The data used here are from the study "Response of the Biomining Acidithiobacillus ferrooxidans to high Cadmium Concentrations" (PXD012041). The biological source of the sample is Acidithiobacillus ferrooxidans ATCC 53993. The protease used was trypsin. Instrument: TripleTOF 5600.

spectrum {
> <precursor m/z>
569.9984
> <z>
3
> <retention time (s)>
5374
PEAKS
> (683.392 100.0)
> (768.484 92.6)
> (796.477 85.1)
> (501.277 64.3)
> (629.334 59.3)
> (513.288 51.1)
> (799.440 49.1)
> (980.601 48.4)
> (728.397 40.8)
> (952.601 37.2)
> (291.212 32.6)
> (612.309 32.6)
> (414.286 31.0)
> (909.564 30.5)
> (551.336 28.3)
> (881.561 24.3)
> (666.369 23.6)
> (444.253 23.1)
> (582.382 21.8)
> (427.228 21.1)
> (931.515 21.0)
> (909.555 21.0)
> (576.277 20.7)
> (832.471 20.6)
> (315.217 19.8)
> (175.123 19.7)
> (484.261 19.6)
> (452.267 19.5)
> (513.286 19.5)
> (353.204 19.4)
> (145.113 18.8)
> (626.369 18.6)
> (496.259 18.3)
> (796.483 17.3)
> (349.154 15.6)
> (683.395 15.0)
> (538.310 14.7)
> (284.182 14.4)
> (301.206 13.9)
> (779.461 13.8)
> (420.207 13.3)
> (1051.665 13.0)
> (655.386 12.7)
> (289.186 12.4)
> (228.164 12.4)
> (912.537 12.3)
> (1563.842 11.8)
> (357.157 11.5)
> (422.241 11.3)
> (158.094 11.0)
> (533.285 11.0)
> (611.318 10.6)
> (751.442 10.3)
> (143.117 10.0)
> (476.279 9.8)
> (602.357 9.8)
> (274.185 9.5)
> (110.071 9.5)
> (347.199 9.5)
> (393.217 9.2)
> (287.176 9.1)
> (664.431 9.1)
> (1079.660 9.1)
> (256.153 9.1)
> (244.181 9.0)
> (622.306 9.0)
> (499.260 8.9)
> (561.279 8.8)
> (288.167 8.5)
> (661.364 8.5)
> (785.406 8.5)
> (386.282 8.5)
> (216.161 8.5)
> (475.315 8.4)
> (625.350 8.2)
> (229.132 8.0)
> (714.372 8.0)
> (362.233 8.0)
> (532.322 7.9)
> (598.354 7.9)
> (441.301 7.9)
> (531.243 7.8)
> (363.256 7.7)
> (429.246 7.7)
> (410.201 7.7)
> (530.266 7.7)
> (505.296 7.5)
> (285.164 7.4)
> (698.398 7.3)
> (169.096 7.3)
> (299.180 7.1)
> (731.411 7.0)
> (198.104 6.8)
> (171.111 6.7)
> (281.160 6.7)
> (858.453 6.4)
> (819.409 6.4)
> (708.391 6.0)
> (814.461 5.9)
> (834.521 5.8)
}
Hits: {"[iTRAQ4plex]-RPDLGILAVQGPTAR": 0.99}
Mods: an iTRAQ 4-plex tag on the N-terminus
Formula: C72[13C]3H130N23[15N]O21
Calculated monoisotopic mass: 1706.9913 Da
Mass error: -10.5 ppm
Explained intensity: 48%
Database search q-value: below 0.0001
Precursor neutral mass: 1706.973 Da
Assigned peaks: 347.199 y3; 444.253 y4; 501.277 y5; 629.334 y6; 728.397 y7; 799.440 y8; 912.537 y9; 598.354 y12^2; 301.206 b1; 513.288 b3; 626.369 b4; 683.395 b5; 796.477 b6; 909.564 b7; 980.601 b8; 1079.660 b9; 158.094 y1-NH3; 229.132 y2-NH3; 427.228 y4-NH3; 484.261 y5-NH3; 611.318 y6-H2O; 612.309 y6-NH3; 496.259 b3-NH3; 666.369 b5-NH3; 779.461 b6-NH3; 768.484 a6; 881.561 a7; 952.601 a8; 1051.665 a9